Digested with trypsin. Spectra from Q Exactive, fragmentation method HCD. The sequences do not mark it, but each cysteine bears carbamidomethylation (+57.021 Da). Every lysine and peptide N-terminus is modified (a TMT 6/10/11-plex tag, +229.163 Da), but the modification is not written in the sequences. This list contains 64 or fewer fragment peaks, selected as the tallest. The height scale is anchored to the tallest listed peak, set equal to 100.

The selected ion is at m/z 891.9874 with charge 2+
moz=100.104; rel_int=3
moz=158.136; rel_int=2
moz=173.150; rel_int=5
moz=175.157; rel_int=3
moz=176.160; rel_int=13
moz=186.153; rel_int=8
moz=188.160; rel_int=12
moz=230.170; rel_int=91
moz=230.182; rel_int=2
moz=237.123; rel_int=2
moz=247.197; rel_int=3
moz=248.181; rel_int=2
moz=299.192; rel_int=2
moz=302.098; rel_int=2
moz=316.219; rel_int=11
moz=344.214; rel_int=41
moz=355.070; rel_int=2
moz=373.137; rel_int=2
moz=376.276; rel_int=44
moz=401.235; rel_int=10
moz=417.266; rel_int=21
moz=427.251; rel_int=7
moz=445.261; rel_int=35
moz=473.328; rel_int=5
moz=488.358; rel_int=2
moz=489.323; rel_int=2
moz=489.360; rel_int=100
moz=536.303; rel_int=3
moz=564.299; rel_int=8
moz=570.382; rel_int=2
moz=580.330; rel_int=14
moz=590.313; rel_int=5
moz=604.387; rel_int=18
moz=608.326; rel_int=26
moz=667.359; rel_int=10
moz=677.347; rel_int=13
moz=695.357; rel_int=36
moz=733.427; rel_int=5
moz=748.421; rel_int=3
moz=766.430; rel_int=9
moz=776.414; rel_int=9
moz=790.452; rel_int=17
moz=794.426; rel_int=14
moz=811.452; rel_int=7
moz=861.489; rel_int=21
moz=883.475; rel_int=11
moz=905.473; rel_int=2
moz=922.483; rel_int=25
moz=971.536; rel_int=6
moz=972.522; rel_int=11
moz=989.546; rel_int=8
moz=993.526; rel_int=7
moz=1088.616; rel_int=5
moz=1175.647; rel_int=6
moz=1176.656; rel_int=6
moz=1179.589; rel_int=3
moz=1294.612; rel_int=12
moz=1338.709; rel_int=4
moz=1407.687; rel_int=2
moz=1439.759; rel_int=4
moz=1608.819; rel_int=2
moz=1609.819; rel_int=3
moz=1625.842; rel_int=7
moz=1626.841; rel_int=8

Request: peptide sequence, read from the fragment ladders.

Converting the precursor at m/z 891.9874 (2+) to neutral mass gives 1781.960 Da.

Here is the y series, read from the C-terminus and starting from water plus a proton (19.018):
y1 376.276: +357.258 = K(+229.16)
y2 489.360: +113.084 = L/I
y3 604.387: +115.027 = D
y4 733.427: +129.040 = E
y5 790.452: +57.025 = G
y6 861.489: +71.037 = A
y7 989.546: +128.057 = Q
y8 1088.616: +99.070 = V
y9 1175.647: +87.031 = S
y10 1338.709: +163.062 = Y
y11 1439.759: +101.050 = T
Last y ion to whole peptide (MH+): 343.21 = N with the terminal +229.16

b-ion ladder, read starting at the N-terminus, from a single proton (1.007):
b1 344.214: +343.207 = N with the terminal +229.16
b2 445.261: +101.047 = T
b3 608.326: +163.065 = Y
b4 695.357: +87.031 = S
b5 794.426: +99.069 = V
b6 922.483: +128.057 = Q
b7 993.526: +71.043 = A
b(n) 1179.589: +186.063 = maybe W, or A + D, or E + G; order not shown
b(n) 1294.612: +115.023 = D
b(n) 1407.687: +113.075 = L/I
Subtracting water and the last b ion from MH+: 357.27 = K(+229.16)

The spectrum matches NTYSVQAGEDLK, whose calculated mass is 1781.957 Da. Caveat: nothing in these steps tells L from I.

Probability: 99%
Identified fragments: 230.17: whole tag, 302.10: int. GED, 316.22: a1, 344.21: b1, 373.14: int. AGED, 376.28: y1, 417.27: a2, 427.25: b2-H2O, 445.26: b2, 489.36: y2, 536.30: y8-NH3²⁺, 580.33: a3, 590.31: b3-H2O, 604.39: y3, 608.33: b3, 667.36: a4, 677.35: b4-H2O, 695.36: b4, 733.43: y4, 766.43: a5, 776.41: b5-H2O, 790.45: y5, 794.43: b5, 861.49: y6, 883.48: precursor-NH3²⁺, 922.48: b6, 971.54: y7-H2O, 972.52: y7-NH3, 989.55: y7, 993.53: b7, 1088.62: y8, 1175.65: y9, 1176.66: y9 13C, 1179.59: b9, 1294.61: b10, 1338.71: y10, 1407.69: b11, 1439.76: y11